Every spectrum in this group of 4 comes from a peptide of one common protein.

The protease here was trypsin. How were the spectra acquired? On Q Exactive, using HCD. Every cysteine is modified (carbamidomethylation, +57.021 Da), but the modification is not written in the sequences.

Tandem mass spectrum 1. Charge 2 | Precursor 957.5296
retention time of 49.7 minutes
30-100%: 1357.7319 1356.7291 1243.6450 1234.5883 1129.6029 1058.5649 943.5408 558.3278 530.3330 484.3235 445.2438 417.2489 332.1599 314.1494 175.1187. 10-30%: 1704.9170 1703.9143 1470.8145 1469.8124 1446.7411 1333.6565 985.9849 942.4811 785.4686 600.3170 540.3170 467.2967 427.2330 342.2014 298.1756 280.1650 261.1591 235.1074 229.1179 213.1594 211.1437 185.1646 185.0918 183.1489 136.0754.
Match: LPSFLINADGTGMIPIVR
Est. probability: 0.99
Assignments:
  175.1187 y1
  183.1489 a2
  185.0918 PS internal
  185.1646 IV-CO internal
  211.1437 b2
  213.1594 IV internal
  235.1074 SF internal
  261.1591 FL internal
  280.1650 b3-H2O
  298.1756 b3
  314.1494 PSF-H2O internal
  332.1599 PSF internal
  417.2489 a4
  427.2330 b4-H2O
  445.2438 b4
  467.2967 y4-NH3
  484.3235 y4
  530.3330 a5
  540.3170 b5-H2O
  558.3278 b5
  943.5408 y9
  1058.5649 y10
  1243.6450 y12
  1356.7291 y13
  1357.7319 y13 13C
  1469.8124 y14
  1470.8145 y14 13C
  1703.9143 y16
  1704.9170 y16 13C

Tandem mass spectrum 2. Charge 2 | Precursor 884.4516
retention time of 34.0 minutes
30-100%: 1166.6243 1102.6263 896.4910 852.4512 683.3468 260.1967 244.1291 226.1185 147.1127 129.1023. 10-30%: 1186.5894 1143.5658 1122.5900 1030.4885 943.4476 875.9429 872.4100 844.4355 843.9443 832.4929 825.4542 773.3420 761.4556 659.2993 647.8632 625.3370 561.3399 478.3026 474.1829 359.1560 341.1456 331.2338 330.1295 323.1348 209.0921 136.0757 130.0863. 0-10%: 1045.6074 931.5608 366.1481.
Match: GSVDDKGNVASLM(+15.99)FALK
Est. probability: 0.99
Assignments:
  129.1023 y1-H2O
  130.0863 y1-NH3
  147.1127 y1
  226.1185 b3-H2O
  244.1291 b3
  260.1967 y2
  330.1295 VDD internal
  331.2338 y3
  341.1456 b4-H2O
  359.1560 b4
  366.1481 M(+15.99)FA internal
  474.1829 b5
  478.3026 y4
  561.3399 y5-CH4SO
  625.3370 y5
  647.8632 y12^2
  659.2993 b7
  761.4556 y7-CH4SO
  773.3420 b8
  825.4542 y7
  832.4929 y8-CH4SO
  852.4512 precursor-CH4SO^2
  872.4100 b9
  875.9429 precursor-NH3^2
  896.4910 y8
  931.5608 y9-CH4SO
  943.4476 b10
  1030.4885 b11
  1045.6074 y10-CH4SO
  1102.6263 y11-CH4SO
  1143.5658 b12
  1166.6243 y11

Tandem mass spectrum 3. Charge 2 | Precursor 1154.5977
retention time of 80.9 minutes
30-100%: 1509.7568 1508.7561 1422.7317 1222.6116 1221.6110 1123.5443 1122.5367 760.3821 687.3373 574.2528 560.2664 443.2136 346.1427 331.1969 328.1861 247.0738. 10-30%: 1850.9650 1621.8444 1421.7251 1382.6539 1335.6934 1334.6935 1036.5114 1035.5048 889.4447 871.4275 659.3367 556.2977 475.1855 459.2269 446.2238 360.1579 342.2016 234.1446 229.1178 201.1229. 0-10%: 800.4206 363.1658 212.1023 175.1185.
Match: MDVLDLLSSLVSFQTVNDPSK
Est. probability: 0.90
Assignments:
  201.1229 LS internal
  229.1178 LD internal
  234.1446 y2
  247.0738 b2
  328.1861 DVL internal
  331.1969 y3
  342.2016 LDL internal
  346.1427 b3
  363.1658 SFQ internal
  443.2136 DVLD internal
  446.2238 y4
  459.2269 b4
  560.2664 y5
  574.2528 b5
  659.3367 y6
  687.3373 b6
  760.3821 y7
  800.4206 b7
  1035.5048 y9
  1122.5367 y10
  1123.5443 y10 13C
  1221.6110 y11
  1334.6935 y12
  1421.7251 y13
  1508.7561 y14
  1509.7568 y14 13C
  1621.8444 y15

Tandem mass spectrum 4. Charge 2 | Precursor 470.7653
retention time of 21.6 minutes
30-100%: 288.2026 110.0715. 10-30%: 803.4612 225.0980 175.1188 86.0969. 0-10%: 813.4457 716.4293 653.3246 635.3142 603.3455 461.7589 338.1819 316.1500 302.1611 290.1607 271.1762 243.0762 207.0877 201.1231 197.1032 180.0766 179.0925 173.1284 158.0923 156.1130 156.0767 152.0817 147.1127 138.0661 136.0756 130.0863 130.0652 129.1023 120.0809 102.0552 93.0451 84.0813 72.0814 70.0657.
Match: HSLSLDIR
Est. probability: 0.99
Assignments:
  86.0969 imm(L/I)
  110.0715 imm(H)
  158.0923 y1-NH3
  173.1284 SL-CO internal
  175.1188 y1
  197.1032 a2
  201.1231 SL internal
  207.0877 b2-H2O
  225.0980 b2
  271.1762 y2-NH3
  288.2026 y2
  316.1500 SLD internal
  338.1819 b3
  461.7589 precursor-H2O^2
  603.3455 y5
  635.3142 b6-H2O
  653.3246 b6
  716.4293 y6
  803.4612 y7

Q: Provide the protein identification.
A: Succinyl-diaminopimelate desuccinylase (COPRO5265_1515, B5Y693, Coprothermobacter proteolyticus).

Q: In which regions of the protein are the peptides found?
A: MDVLDLLSSLVSFQTVNDPSK (1-21), GSVDDKGNVASLMFALK (100-116), LPSFLINADGTGMIPIVR (155-172), HSLSLDIR (314-321).

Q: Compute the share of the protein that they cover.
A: Together they cover 64 out of 441 residues (15%).